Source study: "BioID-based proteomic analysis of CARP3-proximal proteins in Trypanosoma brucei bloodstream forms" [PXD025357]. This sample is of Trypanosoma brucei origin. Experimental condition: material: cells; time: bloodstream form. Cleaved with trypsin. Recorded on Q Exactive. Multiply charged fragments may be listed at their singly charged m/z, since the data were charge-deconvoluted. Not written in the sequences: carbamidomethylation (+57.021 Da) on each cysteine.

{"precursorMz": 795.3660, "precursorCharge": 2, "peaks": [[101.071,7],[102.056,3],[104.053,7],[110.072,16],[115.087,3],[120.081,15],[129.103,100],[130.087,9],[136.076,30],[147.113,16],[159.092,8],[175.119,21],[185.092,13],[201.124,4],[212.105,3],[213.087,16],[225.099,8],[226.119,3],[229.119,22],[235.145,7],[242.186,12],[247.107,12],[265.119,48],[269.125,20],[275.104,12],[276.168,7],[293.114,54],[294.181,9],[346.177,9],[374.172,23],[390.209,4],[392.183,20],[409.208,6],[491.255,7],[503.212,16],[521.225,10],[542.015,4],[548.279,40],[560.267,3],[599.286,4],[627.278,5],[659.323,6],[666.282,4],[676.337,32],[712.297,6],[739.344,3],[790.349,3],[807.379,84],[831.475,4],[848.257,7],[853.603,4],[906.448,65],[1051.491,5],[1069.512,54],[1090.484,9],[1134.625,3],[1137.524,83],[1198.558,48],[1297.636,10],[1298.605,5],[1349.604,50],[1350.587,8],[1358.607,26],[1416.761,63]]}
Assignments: 175.119 -> y1, 276.168 -> y2, 390.209 -> y3, 491.255 -> y4, 548.279 -> y5, 676.337 -> y6, 807.379 -> y7, 906.448 -> y8, 1069.512 -> y9, 1198.558 -> y10, 1297.636 -> y11, 293.114 -> b2, 392.183 -> b3, 521.225 -> b4, 790.349 -> y7-NH3, 1051.491 -> y9-H2O, 275.104 -> b2-H2O, 374.172 -> b3-H2O, 503.212 -> b4-H2O, 666.282 -> b5-H2O, 102.056 -> a1, 265.119 -> a2, 201.124 -> internal VE-CO, 229.119 -> internal VE, 101.071 -> immonium Q, 104.053 -> immonium M, 136.076 -> immonium Y
Candidates, best first:
1. EYVEYVMQGTNTR (prob. 99%)
PTMs: none
Molecular formula: C68H104N18O24S
Theoretical neutral mass: 1588.7192 Da
Matched intensity: 52%
Backbone bonds with an ion: 11 of 12
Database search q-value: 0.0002
Protein match: Coatomer subunit beta (Q9NFU6)
Residues whose order the peaks leave open: E1-Y2